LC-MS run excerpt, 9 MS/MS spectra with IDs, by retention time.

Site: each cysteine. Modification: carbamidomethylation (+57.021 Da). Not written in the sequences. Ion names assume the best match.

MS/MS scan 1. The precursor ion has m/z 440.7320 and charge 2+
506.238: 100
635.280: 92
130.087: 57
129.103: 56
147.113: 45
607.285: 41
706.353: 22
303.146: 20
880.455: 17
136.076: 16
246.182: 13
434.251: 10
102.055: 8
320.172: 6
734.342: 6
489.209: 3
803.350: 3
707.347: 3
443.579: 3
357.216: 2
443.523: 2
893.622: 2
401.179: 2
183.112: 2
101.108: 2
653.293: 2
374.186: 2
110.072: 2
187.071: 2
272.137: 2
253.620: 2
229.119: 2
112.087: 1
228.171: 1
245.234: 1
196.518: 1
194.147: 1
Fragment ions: imm. K = 101.108 | imm. E = 102.055 | imm. R-NH3 = 112.087 | y1-H2O+ = 129.103 | y1-NH3+ = 130.087 | imm. Y = 136.076 | y1+ = 147.113 | internal AD = 187.071 | y2-H2O+ = 228.171 | internal EV = 229.119 | y2+ = 246.182 | b4++ = 253.620 | b2-NH3+ = 303.146 | b2+ = 320.172 | y3-H2O+ = 357.216 | b3-NH3+ = 374.186 | b4-NH3+ = 489.209 | b4+ = 506.238 | a5+ = 607.285 | b5+ = 635.280 | a6+ = 706.353 | b6+ = 734.342 | prec+ = 880.455
ID: YRADEVK (90%)
Molecular formula: C38H61N11O13 | Calculated monoisotopic mass: 879.4450 Da | Residues the ladder does not order: Y1-R2, A3-D4

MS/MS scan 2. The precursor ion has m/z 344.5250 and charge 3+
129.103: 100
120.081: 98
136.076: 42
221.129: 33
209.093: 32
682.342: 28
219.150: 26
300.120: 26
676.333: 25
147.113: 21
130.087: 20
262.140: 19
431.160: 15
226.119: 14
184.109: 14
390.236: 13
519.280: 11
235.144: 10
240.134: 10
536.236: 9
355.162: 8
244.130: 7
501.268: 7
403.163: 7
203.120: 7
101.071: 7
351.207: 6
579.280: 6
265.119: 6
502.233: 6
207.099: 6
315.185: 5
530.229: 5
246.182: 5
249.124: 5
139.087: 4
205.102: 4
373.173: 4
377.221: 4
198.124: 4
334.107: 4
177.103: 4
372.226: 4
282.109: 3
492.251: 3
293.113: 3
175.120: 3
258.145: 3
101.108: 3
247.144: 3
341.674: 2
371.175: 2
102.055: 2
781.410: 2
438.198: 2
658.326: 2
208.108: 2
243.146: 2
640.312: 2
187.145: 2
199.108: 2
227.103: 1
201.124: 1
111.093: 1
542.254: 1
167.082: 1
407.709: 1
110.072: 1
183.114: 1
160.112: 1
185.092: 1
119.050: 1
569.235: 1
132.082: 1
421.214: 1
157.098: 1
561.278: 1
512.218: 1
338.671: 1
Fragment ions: imm. K = 101.108 | y1-H2O+ = 129.103 | y1-NH3+ = 130.087 | y1+ = 147.113 | y2+ = 246.182 | y6++ = 338.671 | y3+ = 377.221 | y4+ = 492.251 | y5+ = 579.280 | y6-H2O+ = 658.326 | y6+ = 676.333
ID: INKPSDMVK (90%)
Molecular formula: C44H78N12O14S | Calculated monoisotopic mass: 1030.5481 Da | Residues the ladder does not order: I1-K3
Likely also present: TFVYEKDK (3+, m/z 343.85): b2+ = 249.124 | y2+ = 262.140 | y3+ = 390.236 | y4+ = 519.280 | y5+ = 682.342 | y6+ = 781.410

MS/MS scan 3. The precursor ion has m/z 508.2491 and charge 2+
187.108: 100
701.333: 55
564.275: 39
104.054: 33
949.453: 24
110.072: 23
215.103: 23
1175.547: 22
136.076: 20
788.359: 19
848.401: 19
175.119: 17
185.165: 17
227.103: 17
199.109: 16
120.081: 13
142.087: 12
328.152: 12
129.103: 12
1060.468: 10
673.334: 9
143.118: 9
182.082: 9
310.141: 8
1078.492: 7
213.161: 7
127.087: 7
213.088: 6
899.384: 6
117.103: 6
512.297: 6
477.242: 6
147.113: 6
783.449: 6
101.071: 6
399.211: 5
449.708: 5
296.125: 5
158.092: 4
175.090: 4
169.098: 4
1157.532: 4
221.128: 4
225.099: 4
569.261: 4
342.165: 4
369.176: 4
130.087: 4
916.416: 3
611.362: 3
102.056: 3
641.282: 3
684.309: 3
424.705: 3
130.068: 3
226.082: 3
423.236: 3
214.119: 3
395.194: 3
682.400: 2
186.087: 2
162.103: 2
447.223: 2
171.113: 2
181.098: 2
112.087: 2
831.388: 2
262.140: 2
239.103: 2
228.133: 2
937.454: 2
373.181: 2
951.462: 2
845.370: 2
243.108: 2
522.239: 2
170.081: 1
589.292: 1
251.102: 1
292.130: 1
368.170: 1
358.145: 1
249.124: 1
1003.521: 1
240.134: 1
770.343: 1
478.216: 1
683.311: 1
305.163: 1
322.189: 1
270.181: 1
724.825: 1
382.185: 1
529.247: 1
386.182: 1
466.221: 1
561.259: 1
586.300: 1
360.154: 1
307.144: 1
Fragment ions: imm. Q = 101.071 | imm. R-NH3 = 112.087 | imm. F = 120.081 | imm. Y = 136.076 | y1-NH3+ = 158.092 | y1+ = 175.119 | b2+ = 228.133 | y2-NH3+ = 305.163 | y2+ = 322.189 | y3+ = 423.236 | y7-H2O++ = 449.708 | y4+ = 586.300 | y5+ = 673.334 | y6-H2O+ = 770.343 | y6+ = 788.359 | y7-NH3+ = 899.384 | y7+ = 916.416
ID: VQDSYTFR (90%)
Molecular formula: C45H66N12O15 | Calculated monoisotopic mass: 1014.4771 Da | Residues the ladder does not order: none
Likely also present: DVMPETFHSSNTR (3+, m/z 507.57): b2+ = 215.103 | y4+ = 477.242 | y5+ = 564.275 | y6+ = 701.333 | y7+ = 848.401 | y8+ = 949.453 | y9+ = 1078.492 | y10+ = 1175.547

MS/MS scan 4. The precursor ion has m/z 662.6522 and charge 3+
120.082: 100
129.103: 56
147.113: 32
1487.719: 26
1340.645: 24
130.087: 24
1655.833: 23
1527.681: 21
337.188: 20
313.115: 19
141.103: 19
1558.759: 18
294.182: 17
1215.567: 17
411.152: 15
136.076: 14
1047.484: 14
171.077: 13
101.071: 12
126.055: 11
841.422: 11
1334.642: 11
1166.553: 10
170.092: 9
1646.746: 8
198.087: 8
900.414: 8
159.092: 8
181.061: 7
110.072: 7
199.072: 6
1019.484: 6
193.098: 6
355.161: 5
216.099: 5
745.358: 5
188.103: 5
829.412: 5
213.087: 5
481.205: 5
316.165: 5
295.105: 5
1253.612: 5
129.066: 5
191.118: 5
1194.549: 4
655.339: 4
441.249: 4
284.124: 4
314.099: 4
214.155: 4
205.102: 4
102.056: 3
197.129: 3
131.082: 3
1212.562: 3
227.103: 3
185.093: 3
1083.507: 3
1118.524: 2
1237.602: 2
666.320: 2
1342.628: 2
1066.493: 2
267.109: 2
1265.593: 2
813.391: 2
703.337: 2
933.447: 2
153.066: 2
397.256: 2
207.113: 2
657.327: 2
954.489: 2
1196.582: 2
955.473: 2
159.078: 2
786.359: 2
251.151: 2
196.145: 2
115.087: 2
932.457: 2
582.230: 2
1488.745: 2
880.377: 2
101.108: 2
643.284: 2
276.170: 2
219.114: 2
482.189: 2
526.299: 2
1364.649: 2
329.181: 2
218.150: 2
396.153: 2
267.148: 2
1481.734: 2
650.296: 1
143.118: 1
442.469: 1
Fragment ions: a1+ = 101.071 | imm. K = 101.108 | imm. E = 102.056 | imm. F = 120.082 | y1-H2O+ = 129.103 | y1-NH3+ = 130.087 | y1+ = 147.113 | internal DP-CO = 185.093 | a2+ = 188.103 | internal AF-CO = 191.118 | b2-H2O+ = 198.087 | b2-NH3+ = 199.072 | internal DP = 213.087 | b2+ = 216.099 | internal AF = 219.114 | y2-H2O+ = 276.170 | internal DPA = 284.124 | y2+ = 294.182 | b3-H2O+ = 313.115 | b3-NH3+ = 314.099 | internal PAF = 316.165 | b4-NH3+ = 411.152 | y3+ = 441.249 | b5-H2O+ = 481.205 | b5-NH3+ = 482.189 | b12-NH3++ = 643.284 | y5-H2O+ = 666.320 | y7+ = 954.489 | y8-NH3+ = 1066.493 | y8+ = 1083.507 | y9+ = 1196.582 | y10+ = 1253.612 | y11+ = 1340.645 | y12+ = 1487.719 | b14-H2O+ = 1527.681 | y13+ = 1558.759 | y14+ = 1655.833
ID: QSDPAFSGIERNENFFK (99%)
Molecular formula: C88H128N24O29 | Calculated monoisotopic mass: 1984.9279 Da | Residues the ladder does not order: Q1-S2, R11-N14
Likely also present: GYKPEQLDTLWEEHLK (3+, m/z 662.67): y3+ = 397.256 | y4+ = 526.299 | y5+ = 655.339 | b6+ = 703.337 | y6+ = 841.422

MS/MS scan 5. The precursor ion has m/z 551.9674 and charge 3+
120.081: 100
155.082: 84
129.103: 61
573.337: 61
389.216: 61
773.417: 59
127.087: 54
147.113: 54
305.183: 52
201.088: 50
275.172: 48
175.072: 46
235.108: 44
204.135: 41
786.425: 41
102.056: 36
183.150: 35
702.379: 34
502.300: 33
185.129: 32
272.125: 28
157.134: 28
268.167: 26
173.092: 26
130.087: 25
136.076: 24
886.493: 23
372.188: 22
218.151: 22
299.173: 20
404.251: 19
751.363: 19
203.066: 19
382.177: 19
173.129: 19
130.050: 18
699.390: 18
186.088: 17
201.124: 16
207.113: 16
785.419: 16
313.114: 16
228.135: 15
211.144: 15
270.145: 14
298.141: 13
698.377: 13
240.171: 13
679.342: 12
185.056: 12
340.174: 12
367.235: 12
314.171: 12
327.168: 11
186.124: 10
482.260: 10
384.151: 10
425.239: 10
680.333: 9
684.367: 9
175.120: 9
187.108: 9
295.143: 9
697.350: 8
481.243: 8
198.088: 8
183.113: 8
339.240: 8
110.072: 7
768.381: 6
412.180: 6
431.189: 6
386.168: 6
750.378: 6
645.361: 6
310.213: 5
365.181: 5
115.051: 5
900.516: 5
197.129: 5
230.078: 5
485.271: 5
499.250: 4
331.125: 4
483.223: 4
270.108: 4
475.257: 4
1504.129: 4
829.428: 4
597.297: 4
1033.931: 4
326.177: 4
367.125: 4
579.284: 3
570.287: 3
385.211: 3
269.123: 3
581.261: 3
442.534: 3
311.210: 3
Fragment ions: imm. E = 102.056 | a2+ = 127.087 | y1-H2O+ = 129.103 | y1-NH3+ = 130.087 | y1+ = 147.113 | b2+ = 155.082 | y2-H2O+ = 186.124 | y2-NH3+ = 187.108 | y2+ = 204.135 | a3+ = 240.171 | b3+ = 268.167 | internal AEA = 272.125 | y3+ = 275.172 | internal ALN = 299.173 | internal PIV = 310.213 | internal DNT-H2O = 313.114 | internal LAE = 314.171 | internal DNT = 331.125 | a4+ = 339.240 | b4+ = 367.235 | y4-NH3+ = 372.188 | internal ALAE = 385.211 | y4+ = 389.216 | internal PIVD = 425.239 | b5+ = 482.260 | y5-NH3+ = 485.271 | y5+ = 502.300 | y6+ = 573.337 | b6-NH3+ = 579.284 | b7-H2O+ = 679.342 | b7-NH3+ = 680.333 | y7-H2O+ = 684.367 | b7+ = 697.350 | y7+ = 702.379 | b8-H2O+ = 750.378 | b8-NH3+ = 751.363 | y8+ = 773.417
ID: GPIVDNTALAEALNAGK (99%)
Molecular formula: C71H120N20O25 | Calculated monoisotopic mass: 1652.8733 Da | Residues the ladder does not order: G1-P2, N6-T7, A8-L9

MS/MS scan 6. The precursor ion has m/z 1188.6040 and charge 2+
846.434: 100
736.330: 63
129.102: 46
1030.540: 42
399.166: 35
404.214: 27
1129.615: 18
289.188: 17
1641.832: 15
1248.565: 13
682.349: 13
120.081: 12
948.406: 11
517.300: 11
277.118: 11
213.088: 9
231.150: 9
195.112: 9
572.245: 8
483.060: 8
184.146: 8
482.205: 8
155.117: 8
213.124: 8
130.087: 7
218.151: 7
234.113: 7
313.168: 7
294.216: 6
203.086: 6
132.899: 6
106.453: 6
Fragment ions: imm. F = 120.081 | y1-H2O+ = 129.102 | y1-NH3+ = 130.087 | internal MA = 203.086 | internal PD = 213.088 | y2+ = 218.151 | internal EF = 277.118 | y3+ = 289.188 | b3-H2O+ = 313.168 | internal PDW = 399.166 | y4+ = 404.214 | y5+ = 517.300 | b6+ = 736.330 | y10+ = 846.434 | b8+ = 948.406 | y12+ = 1030.540 | y13+ = 1129.615
ID: KMAEFEPDWIVAIGGGSALDAAK (90%)
Molecular formula: C107H166N26O33S | Calculated monoisotopic mass: 2375.1831 Da | Residues the ladder does not order: K1-E6, P7-D8, W9-I10, A12-I13, G14-A18, A22-K23

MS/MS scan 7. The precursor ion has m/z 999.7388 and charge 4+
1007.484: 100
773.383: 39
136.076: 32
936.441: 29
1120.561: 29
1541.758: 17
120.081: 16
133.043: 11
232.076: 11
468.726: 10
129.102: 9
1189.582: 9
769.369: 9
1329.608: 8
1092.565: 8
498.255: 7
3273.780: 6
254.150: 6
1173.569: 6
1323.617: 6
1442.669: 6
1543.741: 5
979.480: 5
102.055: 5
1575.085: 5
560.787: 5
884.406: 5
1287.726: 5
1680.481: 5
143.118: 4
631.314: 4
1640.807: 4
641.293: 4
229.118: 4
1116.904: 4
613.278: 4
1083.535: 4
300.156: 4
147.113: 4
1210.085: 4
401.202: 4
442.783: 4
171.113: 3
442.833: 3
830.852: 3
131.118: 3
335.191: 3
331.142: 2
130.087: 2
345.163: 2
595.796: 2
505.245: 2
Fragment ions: imm. E = 102.055 | b2-NH3++ = 120.081 | y1-H2O+ = 129.102 | y1-NH3+ = 130.087 | imm. C(cam) = 133.043 | imm. Y = 136.076 | internal AV-CO = 143.118 | y1+ = 147.113 | internal AV = 171.113 | internal VE = 229.118 | internal CA = 232.076 | internal AVE = 300.156 | internal CAV = 331.142 | y3+ = 335.191 | internal TGEI = 401.202 | b8++ = 468.726 | y4+ = 498.255 | b10++ = 560.787 | y5+ = 613.278 | y7+ = 769.369 | b7+ = 773.383 | y8+ = 884.406 | b8+ = 936.441 | a9+ = 979.480 | b9+ = 1007.484 | y10+ = 1083.535 | a10+ = 1092.565 | b10+ = 1120.561 | y22++ = 1173.569 | y12+ = 1329.608 | y13+ = 1442.669 | y14+ = 1541.758 | y15+ = 1640.807
ID: RVESATEYALCAVEAGTFTGEIVVLDMAKDGVDYSTK (90%)
Molecular formula: C173H275N43O61S2 | Calculated monoisotopic mass: 3994.9180 Da | Residues the ladder does not order: R1-E7, C11-A15, G16-I22, D26-M27, A28-K29, G31-V32, S35-T36

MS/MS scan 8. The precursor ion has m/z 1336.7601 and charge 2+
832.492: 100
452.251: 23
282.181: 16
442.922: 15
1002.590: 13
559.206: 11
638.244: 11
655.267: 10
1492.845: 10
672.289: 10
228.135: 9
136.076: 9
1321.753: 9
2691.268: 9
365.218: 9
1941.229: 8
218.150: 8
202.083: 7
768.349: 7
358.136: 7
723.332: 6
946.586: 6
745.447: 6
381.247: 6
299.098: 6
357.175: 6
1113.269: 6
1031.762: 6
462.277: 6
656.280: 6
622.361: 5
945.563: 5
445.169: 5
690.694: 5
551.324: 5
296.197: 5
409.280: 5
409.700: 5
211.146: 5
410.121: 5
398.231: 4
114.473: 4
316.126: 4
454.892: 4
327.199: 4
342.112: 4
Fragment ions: imm. Y = 136.076 | internal NS = 202.083 | internal LP = 211.146 | y2+ = 218.150 | b2+ = 228.135 | internal PLA = 282.181 | internal NSN = 316.126 | internal NEL = 357.175 | internal NNE = 358.136 | y3+ = 365.218 | internal GLPL = 381.247 | internal SNNE = 445.169 | y4+ = 452.251 | y5+ = 551.324 | y6+ = 622.361 | b6-NH3+ = 655.267 | b6+ = 672.289 | b7-NH3+ = 768.349 | y8+ = 832.492 | y9+ = 945.563 | y10+ = 1002.590 | y13+ = 1321.753
ID: INSNNELIGIIGLGYVGLPLAVSFAK (90%)
Molecular formula: C124H202N30O35 | Calculated monoisotopic mass: 2671.4949 Da | Residues the ladder does not order: I1-N2, S3-E6, L7-L13, G14-V16, P19-L20, A25-K26

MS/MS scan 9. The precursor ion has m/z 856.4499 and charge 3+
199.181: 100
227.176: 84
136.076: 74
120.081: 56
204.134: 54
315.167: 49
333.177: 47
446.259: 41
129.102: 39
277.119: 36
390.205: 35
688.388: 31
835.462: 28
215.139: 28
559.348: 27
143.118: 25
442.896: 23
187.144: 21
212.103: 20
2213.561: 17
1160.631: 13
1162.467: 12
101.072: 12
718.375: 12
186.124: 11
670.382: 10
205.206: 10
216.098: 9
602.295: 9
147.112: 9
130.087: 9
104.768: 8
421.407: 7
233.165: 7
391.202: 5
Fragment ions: imm. Q = 101.072 | imm. F = 120.081 | y1-H2O+ = 129.102 | y1-NH3+ = 130.087 | imm. Y = 136.076 | y1+ = 147.112 | y2-H2O+ = 186.124 | internal LT-CO = 187.144 | a2+ = 199.181 | y2+ = 204.134 | internal LT = 215.139 | internal TN = 216.098 | b2+ = 227.176 | internal FE = 277.119 | y3-H2O+ = 315.167 | y3+ = 333.177 | internal LFE = 390.205 | y4+ = 446.259 | y5+ = 559.348 | b6+ = 670.382 | y6+ = 688.388 | y7+ = 835.462 | y10-NH3+ = 1160.631
ID: ILLTNDDGYGSAGIQTLFELLEGK (90%)
Molecular formula: C115H183N27O39 | Calculated monoisotopic mass: 2566.3166 Da | Residues the ladder does not order: L3-D6, D7-L17

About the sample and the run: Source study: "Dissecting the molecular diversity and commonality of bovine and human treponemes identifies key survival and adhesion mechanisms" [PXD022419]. Conditions of this sample: material: cell pellet. Cleavage enzyme: trypsin. The measurements were made on Q Exactive.